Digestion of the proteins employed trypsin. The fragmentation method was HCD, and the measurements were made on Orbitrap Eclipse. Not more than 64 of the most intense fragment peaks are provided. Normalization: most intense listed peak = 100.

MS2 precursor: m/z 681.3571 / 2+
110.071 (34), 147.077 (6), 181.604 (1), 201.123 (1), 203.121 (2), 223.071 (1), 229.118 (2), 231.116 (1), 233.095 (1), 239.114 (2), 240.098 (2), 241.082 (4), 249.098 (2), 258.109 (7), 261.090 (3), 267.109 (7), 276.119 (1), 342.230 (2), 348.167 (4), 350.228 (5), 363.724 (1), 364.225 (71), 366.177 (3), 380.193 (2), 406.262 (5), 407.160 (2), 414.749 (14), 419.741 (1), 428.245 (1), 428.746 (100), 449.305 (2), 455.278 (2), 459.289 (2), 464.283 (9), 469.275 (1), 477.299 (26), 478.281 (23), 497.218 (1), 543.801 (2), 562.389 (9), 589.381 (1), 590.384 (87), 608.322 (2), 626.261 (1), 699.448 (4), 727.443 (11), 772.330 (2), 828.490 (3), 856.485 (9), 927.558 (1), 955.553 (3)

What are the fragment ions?
147.077 → y1 +Q
276.119 → y2 +E
407.160 → y3 +M
772.330 → y6 +HEV
406.262 → b1 +(+304.21)-T
477.299 → b2 +A
590.384 → b3 +I
727.443 → b4 +H
364.225 → b4²⁺
856.485 → b5 +E
428.746 → b5²⁺
955.553 → b6 +V
478.281 → b6²⁺
543.801 → b7²⁺ +M
608.322 → b8²⁺ +E
258.109 → y2-H2O
459.289 → b2-H2O
419.741 → b5-H2O²⁺
469.275 → b6-H2O²⁺
449.305 → a2
562.389 → a3
699.448 → a4
828.490 → a5
927.558 → a6
201.123 → int(EV-CO)
203.121 → int(VM-CO)
229.118 → int(EV)
231.116 → int(VM)
233.095 → int(ME-CO)
239.114 → int(HE-CO)
249.098 → int(HE-H2O)
261.090 → int(ME)
267.109 → int(HE)
348.167 → int(HEV-H2O)
366.177 → int(HEV)
380.193 → int(IHE)
497.218 → int(HEVM)
110.071 → immonium H

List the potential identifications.
(+304.21)-TAIHEVMEQ
Confidence in the match: high, 99%